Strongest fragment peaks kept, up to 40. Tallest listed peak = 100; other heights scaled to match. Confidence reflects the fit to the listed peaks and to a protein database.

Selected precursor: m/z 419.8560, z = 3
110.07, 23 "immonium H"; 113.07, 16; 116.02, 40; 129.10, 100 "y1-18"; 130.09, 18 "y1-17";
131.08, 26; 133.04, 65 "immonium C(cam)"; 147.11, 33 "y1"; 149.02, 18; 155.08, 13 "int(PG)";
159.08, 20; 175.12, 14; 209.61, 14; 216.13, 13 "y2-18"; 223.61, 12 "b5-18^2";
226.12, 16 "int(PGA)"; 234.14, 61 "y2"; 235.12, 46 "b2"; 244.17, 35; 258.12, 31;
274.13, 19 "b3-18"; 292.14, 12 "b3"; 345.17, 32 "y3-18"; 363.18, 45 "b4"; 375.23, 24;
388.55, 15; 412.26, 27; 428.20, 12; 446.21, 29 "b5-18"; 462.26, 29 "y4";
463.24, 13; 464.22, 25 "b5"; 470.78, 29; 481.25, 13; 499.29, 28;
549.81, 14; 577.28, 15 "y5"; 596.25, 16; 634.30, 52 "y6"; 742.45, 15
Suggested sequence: HPGATC(+57.02)GDVESK
Confidence in the match: high
Modified residues: carbamidomethylation on C6
Calculated mass: 1256.5456 Da
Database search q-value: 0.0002
Observed mass: 1256.546 Da
Residues the ladder does not order: H1-P2, V9-E10

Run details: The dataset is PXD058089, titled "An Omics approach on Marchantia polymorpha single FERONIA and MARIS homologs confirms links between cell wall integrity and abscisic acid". The sample derives from Marchantia polymorpha. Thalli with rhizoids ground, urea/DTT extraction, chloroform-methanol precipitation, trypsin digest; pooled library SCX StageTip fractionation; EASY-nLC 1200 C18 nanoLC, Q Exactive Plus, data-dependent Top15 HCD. Sample conditions: run type: fraction series; material: thallus with rhizoids; pooled conditions: Tak-1, Tak-2, Mpfer-1, Mpmri-1; extract: strong cation exchange fractionation; fraction: SCX fraction 6. Peptides were produced with trypsin as the protease. MS/MS on Q Exactive Plus, fragmentation by HCD.